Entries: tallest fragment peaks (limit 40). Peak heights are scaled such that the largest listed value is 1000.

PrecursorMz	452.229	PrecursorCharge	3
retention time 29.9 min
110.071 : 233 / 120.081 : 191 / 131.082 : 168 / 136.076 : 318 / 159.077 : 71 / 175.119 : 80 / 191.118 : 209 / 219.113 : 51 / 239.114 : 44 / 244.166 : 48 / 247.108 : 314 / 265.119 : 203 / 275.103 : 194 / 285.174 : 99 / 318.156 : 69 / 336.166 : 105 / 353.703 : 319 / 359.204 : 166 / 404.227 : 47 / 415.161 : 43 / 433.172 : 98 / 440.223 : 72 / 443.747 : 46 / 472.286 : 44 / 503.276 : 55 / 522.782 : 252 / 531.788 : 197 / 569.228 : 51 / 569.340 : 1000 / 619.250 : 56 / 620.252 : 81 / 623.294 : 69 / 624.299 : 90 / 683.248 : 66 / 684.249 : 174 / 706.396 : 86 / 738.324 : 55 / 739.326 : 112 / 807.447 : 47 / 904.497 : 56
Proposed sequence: EYGTPTHPLPSR (0.99)
Modifications: none
Formula: C60H91N17O19
Calculated monoisotopic mass: 1353.6677 Da
Share of listed intensity explained: 70%
Bond coverage: 9 of 11
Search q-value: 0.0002
Order not shown by the fragments: E1-Y2, P10-S11
What each peak is: 110.071 -> imm H | 131.082 -> int(GT-CO) | 136.076 -> imm Y | 159.077 -> int(GT) | 175.119 -> y1 | 239.114 -> int(TH) | 265.119 -> a2 | 275.103 -> b2-H2O | 285.174 -> y5(2+) | 318.156 -> int(PTH-H2O) | 336.166 -> int(PTH) | 353.703 -> y6(2+) | 359.204 -> y3 | 404.227 -> y7(2+) | 433.172 -> b4-H2O | 443.747 -> y8-H2O(2+) | 472.286 -> y4 | 503.276 -> y9(2+) | 522.782 -> y10-H2O(2+) | 531.788 -> y10(2+) | 569.340 -> y5 | 706.396 -> y6 | 807.447 -> y7 | 904.497 -> y8

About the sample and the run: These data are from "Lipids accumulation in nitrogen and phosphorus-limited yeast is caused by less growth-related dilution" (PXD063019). Organisms in this study: Yarrowia lipolytica and Rhodotorula toruloides. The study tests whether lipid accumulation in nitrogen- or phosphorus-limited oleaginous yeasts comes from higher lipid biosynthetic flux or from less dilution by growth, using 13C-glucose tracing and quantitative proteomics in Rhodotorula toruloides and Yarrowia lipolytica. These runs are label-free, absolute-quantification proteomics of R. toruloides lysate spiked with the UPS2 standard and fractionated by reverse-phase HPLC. Recorded for this sample: strain: IFO0880; material: cells; method: label-free data-dependent acquisition, Orbitrap Fusion Lumos. The proteins had been digested by trypsin. Dissociation method: HCD.